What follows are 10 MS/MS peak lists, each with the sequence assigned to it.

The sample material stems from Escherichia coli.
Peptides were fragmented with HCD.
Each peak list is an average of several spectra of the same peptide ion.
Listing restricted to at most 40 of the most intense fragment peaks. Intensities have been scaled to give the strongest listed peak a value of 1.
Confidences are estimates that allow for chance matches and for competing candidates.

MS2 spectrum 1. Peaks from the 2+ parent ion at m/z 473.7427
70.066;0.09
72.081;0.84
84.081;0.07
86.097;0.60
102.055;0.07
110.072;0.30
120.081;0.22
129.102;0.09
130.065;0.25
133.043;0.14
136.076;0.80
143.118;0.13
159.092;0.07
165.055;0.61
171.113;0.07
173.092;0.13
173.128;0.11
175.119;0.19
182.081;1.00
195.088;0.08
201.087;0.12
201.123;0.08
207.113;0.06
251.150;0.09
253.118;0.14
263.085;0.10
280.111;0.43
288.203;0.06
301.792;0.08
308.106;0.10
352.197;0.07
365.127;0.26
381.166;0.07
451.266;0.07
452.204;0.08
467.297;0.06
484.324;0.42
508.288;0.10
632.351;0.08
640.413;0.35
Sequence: VTIHGWAY (0.99)
Protein: Carbonic anhydrase 2 (can, P61517)
Ion assignments: 72.081 (imm. V), 86.097 (imm. L/I), 110.072 (imm. H), 136.076 (imm. Y), 159.092 (imm. W), 173.128 (a2), 182.081 (y1), 195.088 (int(HG)), 201.123 (b2), 251.150 (int(IH)), 253.118 (y2), 352.197 (int(TIH)), 381.166 (int(HGW)), 451.266 (b4), 452.204 (int(HGWA)), 508.288 (b5)

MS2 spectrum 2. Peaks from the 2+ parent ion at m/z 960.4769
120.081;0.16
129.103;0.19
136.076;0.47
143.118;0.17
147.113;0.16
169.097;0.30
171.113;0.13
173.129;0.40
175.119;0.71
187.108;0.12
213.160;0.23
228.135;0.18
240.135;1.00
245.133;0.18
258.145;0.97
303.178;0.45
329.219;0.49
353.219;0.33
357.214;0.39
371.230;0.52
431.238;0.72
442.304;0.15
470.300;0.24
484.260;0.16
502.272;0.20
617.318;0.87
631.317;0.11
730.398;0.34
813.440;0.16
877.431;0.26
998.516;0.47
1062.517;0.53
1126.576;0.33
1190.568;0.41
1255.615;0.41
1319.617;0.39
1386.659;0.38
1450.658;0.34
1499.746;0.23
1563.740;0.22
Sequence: VSAVLMEQGQM[Oxidation]IWQQR (0.99)
Protein: Outer membrane protein assembly factor BamB (bamB, P77774)
Ion assignments: 143.118 (int(AV-CO)), 169.097 (b2-H2O), 171.113 (int(AV)), 175.119 (y1), 187.108 (b2), 213.160 (int(VL)), 240.135 (b3-H2O), 245.133 (int(LM)), 258.145 (b3), 303.178 (y2), 329.219 (a4), 357.214 (b4), 371.230 (int(SAVL)), 431.238 (y3), 442.304 (a5), 470.300 (b5), 617.318 (y4), 813.440 (y6-CH4SO), 877.431 (y6), 998.516 (y8-CH4SO), 1062.517 (y8), 1126.576 (y9-CH4SO), 1255.615 (y10-CH4SO), 1319.617 (y10), 1386.659 (y11-CH4SO), 1450.658 (y11), 1499.746 (y12-CH4SO), 1563.740 (y12)

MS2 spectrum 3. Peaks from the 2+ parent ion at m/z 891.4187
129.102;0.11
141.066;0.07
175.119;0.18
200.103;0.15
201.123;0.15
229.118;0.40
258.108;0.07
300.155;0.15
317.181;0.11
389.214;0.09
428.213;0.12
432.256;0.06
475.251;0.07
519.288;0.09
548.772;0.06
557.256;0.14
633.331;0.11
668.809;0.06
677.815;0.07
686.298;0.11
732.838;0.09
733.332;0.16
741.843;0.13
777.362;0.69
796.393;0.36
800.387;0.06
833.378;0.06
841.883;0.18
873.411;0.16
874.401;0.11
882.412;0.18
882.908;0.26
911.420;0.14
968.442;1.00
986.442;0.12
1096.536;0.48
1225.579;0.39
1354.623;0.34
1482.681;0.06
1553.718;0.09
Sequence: VEAQEEKGDYNSGTVR (0.99)
Protein: Amino-acid acetyltransferase (argA, P0A6C5)
Ion assignments: 175.119 (y1), 200.103 (int(AQ)), 201.123 (a2), 229.118 (b2), 258.108 (int(QE)), 300.155 (b3), 428.213 (b4), 432.256 (y4), 519.288 (y5), 548.772 (y10(2+)), 557.256 (b5), 633.331 (y6), 668.809 (y12-H2O(2+)), 677.815 (y12(2+)), 686.298 (b6), 732.838 (y13-H2O(2+)), 733.332 (y13-NH3(2+)), 741.843 (y13(2+)), 777.362 (y14(2+)), 796.393 (y7), 833.378 (y15-NH3(2+)), 841.883 (y15(2+)), 882.412 (prec-H2O(2+)), 882.908 (prec-NH3(2+)), 911.420 (y8), 968.442 (y9), 986.442 (b9), 1096.536 (y10), 1225.579 (y11), 1354.623 (y12), 1482.681 (y13), 1553.718 (y14)

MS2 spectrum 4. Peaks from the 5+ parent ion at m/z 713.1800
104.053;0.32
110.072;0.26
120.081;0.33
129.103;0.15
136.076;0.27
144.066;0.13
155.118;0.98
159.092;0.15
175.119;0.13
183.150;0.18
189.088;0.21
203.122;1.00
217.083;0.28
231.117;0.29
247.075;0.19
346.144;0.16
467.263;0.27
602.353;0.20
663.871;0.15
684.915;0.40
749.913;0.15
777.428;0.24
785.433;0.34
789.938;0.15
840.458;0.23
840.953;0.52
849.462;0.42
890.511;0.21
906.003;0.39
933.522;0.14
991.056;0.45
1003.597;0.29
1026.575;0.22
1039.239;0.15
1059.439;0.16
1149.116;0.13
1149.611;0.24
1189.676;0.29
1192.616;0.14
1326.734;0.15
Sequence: VMDTPLTLSHAVNMAGLIQATAHWLLTERPFK (0.90)
Protein: Putative glutamate--cysteine ligase 2 (ybdK, P77213)
Ion assignments: 104.053 (imm. M), 110.072 (imm. H), 120.081 (imm. F), 129.103 (y1-H2O), 159.092 (imm. W), 189.088 (int(DT-CO)), 203.122 (a2), 217.083 (int(DT)), 231.117 (b2), 247.075 (int(MD)), 346.144 (b3), 663.871 (y10(2+)), 749.913 (y12(2+)), 777.428 (y6), 785.433 (y13(2+)), 840.458 (y14-H2O(2+)), 840.953 (y14-NH3(2+)), 849.462 (y14(2+)), 890.511 (y7), 906.003 (y15(2+)), 991.056 (y17(2+)), 1003.597 (y8), 1026.575 (y18(2+)), 1039.239 (y28(3+)), 1149.116 (y20(2+)), 1149.611 (y20(2+)+i), 1189.676 (y9), 1326.734 (y10)

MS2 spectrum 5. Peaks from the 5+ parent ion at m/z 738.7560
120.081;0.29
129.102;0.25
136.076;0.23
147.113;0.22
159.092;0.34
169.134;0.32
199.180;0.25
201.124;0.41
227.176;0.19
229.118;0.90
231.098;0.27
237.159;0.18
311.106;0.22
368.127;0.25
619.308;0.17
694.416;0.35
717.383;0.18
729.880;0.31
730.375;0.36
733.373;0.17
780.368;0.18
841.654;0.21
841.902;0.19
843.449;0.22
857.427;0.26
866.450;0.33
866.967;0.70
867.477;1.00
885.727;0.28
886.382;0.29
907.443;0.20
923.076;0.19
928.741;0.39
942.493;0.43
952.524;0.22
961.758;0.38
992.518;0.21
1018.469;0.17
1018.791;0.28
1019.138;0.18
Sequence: VEVPVLGIVENM[Oxidation]SVHIC[Carbamidomethyl]SNC[Carbamidomethyl]GHHEPIFGTGGAEK (0.90)
Protein: Iron-sulfur cluster carrier protein (mrp, P0AF08)
Ion assignments: 120.081 (imm. F), 129.102 (y1-H2O), 147.113 (y1), 201.124 (a2), 229.118 (b2), 619.308 (y7), 694.416 (b7), 866.967 (b16(2+)), 867.477 (b16(2+)+i), 885.727 (y24(3+)), 928.741 (y25(3+)), 961.758 (y26(3+)), 1018.469 (y28(3+)), 1018.791 (y28(3+)+i), 1019.138 (y28(3+)+2i)

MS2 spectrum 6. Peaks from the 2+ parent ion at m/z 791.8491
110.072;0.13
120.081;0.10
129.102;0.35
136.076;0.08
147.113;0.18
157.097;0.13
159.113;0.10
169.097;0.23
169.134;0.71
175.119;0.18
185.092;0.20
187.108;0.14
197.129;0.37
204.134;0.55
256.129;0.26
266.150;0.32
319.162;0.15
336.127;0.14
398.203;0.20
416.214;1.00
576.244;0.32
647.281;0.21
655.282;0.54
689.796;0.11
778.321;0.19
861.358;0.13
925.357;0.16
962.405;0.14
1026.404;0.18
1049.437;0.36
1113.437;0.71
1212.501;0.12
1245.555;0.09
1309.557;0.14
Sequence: VSSPVSTM[Oxidation]MAC[Carbamidomethyl]PDGK (0.90) or VSSPVSTMM[Oxidation]AC[Carbamidomethyl]PDGK (0.05)
Protein: Ecotin (eco, P23827)
Ion assignments (top candidate): 129.102 (y1-H2O), 147.113 (y1), 157.097 (int(SP-CO)), 159.113 (a2), 169.097 (b2-H2O), 169.134 (int(PV-CO)), 185.092 (int(SP)), 187.108 (b2), 197.129 (int(PV)), 204.134 (y2), 256.129 (b3-H2O), 319.162 (y3), 336.127 (int(STM[Oxidation])), 398.203 (y4-H2O), 416.214 (y4), 576.244 (y5), 647.281 (y6), 655.282 (y12(2+)), 689.796 (y13-H2O(2+)), 778.321 (y7), 861.358 (y8-CH4SO), 925.357 (y8), 962.405 (y9-CH4SO), 1026.404 (y9), 1049.437 (y10-CH4SO), 1113.437 (y10), 1212.501 (y11), 1245.555 (y12-CH4SO), 1309.557 (y12)

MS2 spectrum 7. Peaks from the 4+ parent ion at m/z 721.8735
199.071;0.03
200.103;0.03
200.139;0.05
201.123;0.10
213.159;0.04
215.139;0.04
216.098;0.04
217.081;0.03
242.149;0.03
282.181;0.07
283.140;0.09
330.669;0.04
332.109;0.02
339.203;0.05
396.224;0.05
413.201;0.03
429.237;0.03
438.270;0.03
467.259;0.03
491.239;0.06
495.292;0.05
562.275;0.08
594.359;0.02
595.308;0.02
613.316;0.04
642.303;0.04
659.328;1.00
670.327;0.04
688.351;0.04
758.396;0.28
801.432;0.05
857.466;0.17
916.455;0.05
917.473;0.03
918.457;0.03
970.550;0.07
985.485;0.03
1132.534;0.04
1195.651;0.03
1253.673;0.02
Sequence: VTVETTGIDSEITSQAGPQLVVPAMNAR (0.90)
Protein: Malate synthase G (glcB, P37330)
Ion assignments: 199.071 (int(SE-H2O)), 200.103 (int(QA)), 201.123 (b2), 213.159 (int(LV)), 215.139 (int(IT)), 216.098 (int(SQ)), 217.081 (int(SE)), 242.149 (int(QL)), 282.181 (b3-H2O), 283.140 (int(GPQ)), 332.109 (int(DSE)), 339.203 (int(PQL)), 396.224 (int(GPQL)), 429.237 (b4), 438.270 (int(PQLV)), 491.239 (y4), 562.275 (y5), 613.316 (b6-H2O), 642.303 (y6-NH3), 659.328 (y6), 688.351 (b7), 758.396 (y7), 801.432 (b8), 857.466 (y8), 916.455 (b9), 917.473 (b9+i), 970.550 (y9), 985.485 (b10-H2O), 1132.534 (b11), 1195.651 (y11)

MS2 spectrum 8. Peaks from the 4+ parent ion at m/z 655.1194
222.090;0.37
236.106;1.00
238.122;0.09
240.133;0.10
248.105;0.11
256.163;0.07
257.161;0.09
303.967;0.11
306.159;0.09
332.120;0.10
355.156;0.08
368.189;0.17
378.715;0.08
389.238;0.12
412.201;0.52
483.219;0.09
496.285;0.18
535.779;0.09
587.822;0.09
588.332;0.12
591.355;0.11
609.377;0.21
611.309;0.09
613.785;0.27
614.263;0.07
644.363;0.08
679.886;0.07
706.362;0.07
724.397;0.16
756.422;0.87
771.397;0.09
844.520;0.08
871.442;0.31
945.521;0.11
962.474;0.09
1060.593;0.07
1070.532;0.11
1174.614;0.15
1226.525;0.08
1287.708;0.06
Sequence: VTKVAENGYIAIALNDTTEVVIKR (0.90)
Protein: Sec translocon accessory complex subunit YajC (yajC, P0ADZ7)
Ion assignments: 587.822 (y10(2+)), 588.332 (y10(2+)+i), 644.363 (y11(2+)), 679.886 (y12(2+)), 724.397 (b7-H2O), 844.520 (y7), 962.474 (b9), 1060.593 (y9), 1174.614 (y10), 1287.708 (y11)

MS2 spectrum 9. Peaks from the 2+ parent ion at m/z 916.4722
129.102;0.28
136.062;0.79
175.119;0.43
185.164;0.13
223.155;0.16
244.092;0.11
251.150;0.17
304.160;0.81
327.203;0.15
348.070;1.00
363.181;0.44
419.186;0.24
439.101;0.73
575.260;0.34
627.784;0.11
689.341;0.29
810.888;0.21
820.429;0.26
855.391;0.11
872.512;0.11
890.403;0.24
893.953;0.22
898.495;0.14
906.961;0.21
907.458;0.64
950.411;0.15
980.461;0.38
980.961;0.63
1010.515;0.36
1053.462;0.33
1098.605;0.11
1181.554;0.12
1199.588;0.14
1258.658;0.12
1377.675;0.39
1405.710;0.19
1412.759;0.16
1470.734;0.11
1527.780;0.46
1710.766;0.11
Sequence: VINEPVKYSVEPNGMR (0.90)
Protein: Probable L,D-transpeptidase YnhG (ynhG, P76193)
Ion assignments: 175.119 (y1), 185.164 (a2), 327.203 (b3), 363.181 (y3), 820.429 (b15-H2O(2+)), 907.458 (prec-H2O(2+)), 1258.658 (b11)

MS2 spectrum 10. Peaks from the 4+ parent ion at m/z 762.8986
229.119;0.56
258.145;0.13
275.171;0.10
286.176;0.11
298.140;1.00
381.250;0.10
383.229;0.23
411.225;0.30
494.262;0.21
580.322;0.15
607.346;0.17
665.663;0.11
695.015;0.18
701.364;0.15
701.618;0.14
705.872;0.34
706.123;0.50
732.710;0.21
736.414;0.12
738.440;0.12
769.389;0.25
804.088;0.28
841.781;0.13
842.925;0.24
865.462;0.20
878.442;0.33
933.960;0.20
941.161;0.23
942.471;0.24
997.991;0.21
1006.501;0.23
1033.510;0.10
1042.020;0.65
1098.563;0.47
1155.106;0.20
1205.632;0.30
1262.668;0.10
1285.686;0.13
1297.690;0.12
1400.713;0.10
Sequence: VEPEALTLLAQQAFHDASFMLRPAHQK (0.99)
Protein: Fumarate hydratase class I, anaerobic (fumB, P14407)
Ion assignments: 229.119 (b2), 258.145 (y2-NH3), 275.171 (y2), 286.176 (int(ALT)), 298.140 (int(PEA)), 411.225 (int(PEAL)), 580.322 (y5), 695.015 (y18(3+)), 705.872 (y25(4+)), 706.123 (y25(4+)+i), 732.710 (y19(3+)), 769.389 (y13(2+)), 804.088 (y21(3+)), 841.781 (y22(3+)), 842.925 (y14(2+)), 865.462 (y23(3+)), 878.442 (y15(2+)), 933.960 (y16-NH3(2+)), 942.471 (y16(2+)), 997.991 (y17-NH3(2+)), 1006.501 (y17(2+)), 1033.510 (y18-NH3(2+)), 1042.020 (y18(2+)), 1098.563 (y19(2+)), 1155.106 (y20(2+)), 1205.632 (y21(2+)), 1285.686 (y11), 1297.690 (y23(2+)), 1400.713 (y12)